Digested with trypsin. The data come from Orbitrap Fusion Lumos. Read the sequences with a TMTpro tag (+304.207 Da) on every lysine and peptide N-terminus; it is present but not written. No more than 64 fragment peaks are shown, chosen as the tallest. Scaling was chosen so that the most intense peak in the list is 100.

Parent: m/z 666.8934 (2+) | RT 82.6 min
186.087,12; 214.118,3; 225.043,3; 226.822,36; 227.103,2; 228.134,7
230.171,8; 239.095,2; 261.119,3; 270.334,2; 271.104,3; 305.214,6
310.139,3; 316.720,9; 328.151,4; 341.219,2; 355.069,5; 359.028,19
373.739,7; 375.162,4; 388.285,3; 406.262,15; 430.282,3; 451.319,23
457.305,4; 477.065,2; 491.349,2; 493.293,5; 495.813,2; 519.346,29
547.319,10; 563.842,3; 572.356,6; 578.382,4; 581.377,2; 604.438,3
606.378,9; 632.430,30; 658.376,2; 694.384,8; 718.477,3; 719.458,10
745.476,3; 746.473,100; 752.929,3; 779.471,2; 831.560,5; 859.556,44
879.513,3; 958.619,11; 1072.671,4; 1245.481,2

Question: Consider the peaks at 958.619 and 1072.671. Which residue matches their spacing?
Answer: Peak-to-peak difference 114.052; matches asparagine (N), residue mass 114.043.

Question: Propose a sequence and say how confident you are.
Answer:
#1 TILNLVNAGN	99%

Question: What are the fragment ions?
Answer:
mz,ion
186.087,NA internal
214.118,VN internal
228.134,LN internal
261.119,y_3
305.214,tag ion
341.219,ILN internal
375.162,y_4
406.262,b_1
491.349,a_2
519.346,b_2
604.438,a_3
632.430,b_3
658.376,prec-NH3^2+
718.477,a_4
746.473,b_4
831.560,a_5
859.556,b_5
958.619,b_6
1072.671,b_7

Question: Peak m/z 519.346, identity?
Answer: The peak at m/z 519.346 is b_2: the first 2 residues (TI), charge 1+.

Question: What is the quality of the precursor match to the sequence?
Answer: The calculated m/z is 666.8940, so the error is -0.8 ppm.

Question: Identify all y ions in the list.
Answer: y3 and y4.